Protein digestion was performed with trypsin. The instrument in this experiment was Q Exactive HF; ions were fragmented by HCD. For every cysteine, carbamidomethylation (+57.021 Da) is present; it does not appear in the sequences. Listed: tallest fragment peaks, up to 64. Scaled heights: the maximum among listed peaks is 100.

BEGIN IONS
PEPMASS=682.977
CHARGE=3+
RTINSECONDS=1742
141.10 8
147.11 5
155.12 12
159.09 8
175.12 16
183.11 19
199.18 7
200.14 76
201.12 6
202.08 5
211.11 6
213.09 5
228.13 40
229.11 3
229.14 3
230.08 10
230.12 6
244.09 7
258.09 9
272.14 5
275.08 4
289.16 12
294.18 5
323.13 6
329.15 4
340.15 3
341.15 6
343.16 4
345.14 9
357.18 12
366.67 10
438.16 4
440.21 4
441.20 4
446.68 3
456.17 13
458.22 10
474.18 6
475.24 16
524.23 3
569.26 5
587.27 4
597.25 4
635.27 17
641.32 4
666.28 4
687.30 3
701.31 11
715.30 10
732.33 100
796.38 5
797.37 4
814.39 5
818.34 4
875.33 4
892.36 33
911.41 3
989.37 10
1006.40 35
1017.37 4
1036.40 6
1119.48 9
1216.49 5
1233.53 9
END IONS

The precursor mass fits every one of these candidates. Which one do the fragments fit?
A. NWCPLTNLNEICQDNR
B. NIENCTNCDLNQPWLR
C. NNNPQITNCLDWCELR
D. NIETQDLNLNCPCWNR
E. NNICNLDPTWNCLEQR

NIETQDLNLNCPCWNR, labeled D. Matched b and y ion counts: 2 for A, 3 for B, 1 for C, 16 for D and 1 for E.

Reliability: confident
Matched peaks: 175.12 (y1) | 289.16 (y2) | 475.24 (y3) | 635.27 (y4) | 732.33 (y5) | 366.67 (y5++) | 892.36 (y6) | 446.68 (y6++) | 1006.40 (y7) | 1119.48 (y8) | 1233.53 (y9) | 228.13 (b2) | 357.18 (b3) | 458.22 (b4) | 701.31 (b6) | 814.39 (b7) | 272.14 (y2-NH3) | 715.30 (y5-NH3) | 875.33 (y6-NH3) | 438.16 (y6-NH3++) | 989.37 (y7-NH3) | 1216.49 (y9-NH3) | 211.11 (b2-NH3) | 340.15 (b3-NH3) | 440.21 (b4-H2O) | 441.20 (b4-NH3) | 569.26 (b5-NH3) | 796.38 (b7-H2O) | 797.37 (b7-NH3) | 911.41 (b8-NH3) | 200.14 (a2) | 230.12 (internal TQ) | 244.09 (internal QD) | 258.09 (internal CP) | 275.08 (internal NC) | 343.16 (internal DLN) | 345.14 (internal TQD) | 474.18 (internal ETQD) | 159.09 (Imm-W)